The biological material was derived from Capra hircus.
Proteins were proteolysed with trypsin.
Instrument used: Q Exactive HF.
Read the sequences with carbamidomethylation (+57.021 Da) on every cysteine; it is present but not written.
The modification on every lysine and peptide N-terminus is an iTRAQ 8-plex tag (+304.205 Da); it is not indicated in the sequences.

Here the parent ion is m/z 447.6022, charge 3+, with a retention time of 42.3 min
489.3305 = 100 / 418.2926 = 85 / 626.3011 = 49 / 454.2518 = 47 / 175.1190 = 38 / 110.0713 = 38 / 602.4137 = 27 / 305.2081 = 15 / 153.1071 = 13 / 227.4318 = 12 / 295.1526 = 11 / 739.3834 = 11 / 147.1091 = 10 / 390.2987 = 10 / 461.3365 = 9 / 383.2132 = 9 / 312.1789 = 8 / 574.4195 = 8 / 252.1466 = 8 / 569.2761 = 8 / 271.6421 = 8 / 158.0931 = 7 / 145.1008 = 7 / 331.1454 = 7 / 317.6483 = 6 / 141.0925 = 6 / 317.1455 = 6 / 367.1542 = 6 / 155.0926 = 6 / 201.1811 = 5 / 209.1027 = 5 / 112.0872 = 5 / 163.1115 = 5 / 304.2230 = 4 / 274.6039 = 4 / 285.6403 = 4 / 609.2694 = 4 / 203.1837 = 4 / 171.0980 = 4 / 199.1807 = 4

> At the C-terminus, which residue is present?
Arginine [R].

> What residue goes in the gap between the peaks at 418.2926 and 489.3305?
Gap of 71.0379 observed, consistent with residue mass 71.0371 for alanine (A).

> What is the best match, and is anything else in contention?
LALIGDAAHR (prob. 99%)

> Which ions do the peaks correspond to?
489.3305 b2; 418.2926 b1; 626.3011 y6; 454.2518 y4; 175.1190 y1; 110.0713 H immonium; 602.4137 b3; 295.1526 y2-NH3; 739.3834 y7; 390.2987 a1; 461.3365 a2; 383.2132 y3; 312.1789 y2; 574.4195 a3; 569.2761 y5; 158.0931 y1-NH3; 209.1027 int AH; 112.0872 R-NH3 immonium; 609.2694 y6-NH3